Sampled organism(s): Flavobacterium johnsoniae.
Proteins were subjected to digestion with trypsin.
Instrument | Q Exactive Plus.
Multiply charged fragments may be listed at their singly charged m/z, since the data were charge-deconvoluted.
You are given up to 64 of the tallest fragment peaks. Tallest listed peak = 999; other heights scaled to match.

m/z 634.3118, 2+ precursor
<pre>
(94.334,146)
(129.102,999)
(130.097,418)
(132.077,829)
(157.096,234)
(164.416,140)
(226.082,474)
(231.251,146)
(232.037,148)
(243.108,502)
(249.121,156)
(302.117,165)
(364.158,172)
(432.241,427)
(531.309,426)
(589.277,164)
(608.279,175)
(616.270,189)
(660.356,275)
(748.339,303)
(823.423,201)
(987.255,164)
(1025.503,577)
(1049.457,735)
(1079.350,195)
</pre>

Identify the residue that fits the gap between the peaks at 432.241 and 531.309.
The match is valine (V): gap 99.068, residue mass 99.068.

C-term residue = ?
Lysine, K.

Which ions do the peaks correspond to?
432.241 y4, 531.309 y5 +V, 660.356 y6 +E, 823.423 y7 +Y, 1025.503 y9 +TT, 243.108 b2 +NQ, 608.279 b5 +TTY, 129.102 y1-18, 226.082 b2-17

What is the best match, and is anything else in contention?
NQTTYEVGVEK (99%)

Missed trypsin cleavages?
The peptide contains none.

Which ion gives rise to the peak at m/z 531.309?
m/z 531.309 is y5: the last 5 residues (VGVEK), charge 1+.